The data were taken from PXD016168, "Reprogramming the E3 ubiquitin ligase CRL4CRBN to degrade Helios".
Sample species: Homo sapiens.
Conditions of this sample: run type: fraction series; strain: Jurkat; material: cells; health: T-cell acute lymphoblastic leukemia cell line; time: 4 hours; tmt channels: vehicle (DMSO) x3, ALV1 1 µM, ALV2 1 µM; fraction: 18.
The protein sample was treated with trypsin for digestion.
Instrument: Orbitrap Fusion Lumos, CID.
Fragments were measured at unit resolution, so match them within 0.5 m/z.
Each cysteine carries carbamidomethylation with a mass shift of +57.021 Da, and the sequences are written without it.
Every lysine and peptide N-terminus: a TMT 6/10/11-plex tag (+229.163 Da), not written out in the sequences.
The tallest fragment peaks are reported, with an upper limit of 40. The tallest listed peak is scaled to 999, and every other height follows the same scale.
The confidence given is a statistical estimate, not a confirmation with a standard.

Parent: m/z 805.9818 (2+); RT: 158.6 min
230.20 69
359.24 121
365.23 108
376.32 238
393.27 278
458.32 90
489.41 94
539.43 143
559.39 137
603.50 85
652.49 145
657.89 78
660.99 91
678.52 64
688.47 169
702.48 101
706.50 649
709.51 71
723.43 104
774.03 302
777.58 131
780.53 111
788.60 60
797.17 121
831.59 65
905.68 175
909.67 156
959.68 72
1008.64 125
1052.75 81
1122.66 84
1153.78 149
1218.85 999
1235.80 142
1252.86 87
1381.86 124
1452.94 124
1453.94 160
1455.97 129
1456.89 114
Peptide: YPIVEQYLK
Probability correct: 0.99
Other possibilities: n/a
Modifications: only the fixed ones; Chemical formula: C72[13C]8H125N13[15N]2O19; Monoisotopic mass: 1609.9485 Da; Cleavages seen: 7 of 8; Species: Homo sapiens; Observed mass: 1609.949 Da; Residues the ladder does not order: P2-I3
Marked peaks:
230.20 69 ?
359.24 121 y1-NH3
365.23 108 a1
376.32 238 y1
393.27 278 b1
458.32 90 ?
489.41 94 y2
539.43 143 ?
559.39 137 ?
603.50 85 b3
652.49 145 y3
657.89 78 ?
660.99 91 ?
678.52 64 ?
688.47 169 ?
702.48 101 b4
706.50 649 ?
709.51 71 ?
723.43 104 ?
774.03 302 ?
777.58 131 ?
780.53 111 y4
788.60 60 ?
797.17 121 p-H2O++
831.59 65 b5
905.68 175 ?
909.67 156 y5
959.68 72 b6
1008.64 125 y6
1052.75 81 ?
1122.66 84 b7
1153.78 149 ?
1218.85 999 y8
1235.80 142 b8
1252.86 87 ?
1381.86 124 ?
1452.94 124 ?
1453.94 160 ?
1455.97 129 ?
1456.89 114 ?